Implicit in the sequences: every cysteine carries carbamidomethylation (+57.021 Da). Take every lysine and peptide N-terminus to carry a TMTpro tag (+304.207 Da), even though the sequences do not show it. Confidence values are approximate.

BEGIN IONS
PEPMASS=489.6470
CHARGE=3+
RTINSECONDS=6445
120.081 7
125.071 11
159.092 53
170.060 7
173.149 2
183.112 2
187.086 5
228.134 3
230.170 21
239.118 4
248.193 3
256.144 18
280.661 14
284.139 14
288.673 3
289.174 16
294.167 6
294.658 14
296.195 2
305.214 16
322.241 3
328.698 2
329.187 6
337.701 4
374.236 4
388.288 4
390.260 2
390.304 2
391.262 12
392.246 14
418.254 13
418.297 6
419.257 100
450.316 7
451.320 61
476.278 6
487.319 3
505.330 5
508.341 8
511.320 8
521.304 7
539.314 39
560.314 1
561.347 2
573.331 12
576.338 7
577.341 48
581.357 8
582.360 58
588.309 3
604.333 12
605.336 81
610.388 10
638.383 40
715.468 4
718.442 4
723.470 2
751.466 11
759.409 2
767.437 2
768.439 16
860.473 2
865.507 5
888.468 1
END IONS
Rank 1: LSPIMLGK
Assignment confidence: 90%
Competing matches: none
PTMs: only the fixed ones; Formula: C55[13C]14H121N11[15N]4O16S; Mass error: +0.3 ppm; Taxon: Homo sapiens; Measured neutral mass: 1465.919 Da; Order not fixed by the main ion series: P3-I4, M5-L6
Annotation:
y(1)	451.320
y(2)	508.341
b(1)	418.297
b(2)	505.330
b(4)	715.468
b(2)-H2O	487.319
a(1)	390.304
cleaved tag	305.214

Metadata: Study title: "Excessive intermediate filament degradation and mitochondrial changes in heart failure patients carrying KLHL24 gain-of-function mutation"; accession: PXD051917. Taxonomy: Homo sapiens. Cleaved with trypsin. Fragmentation was carried out by HCD, with Orbitrap Exploris 480 as the instrument.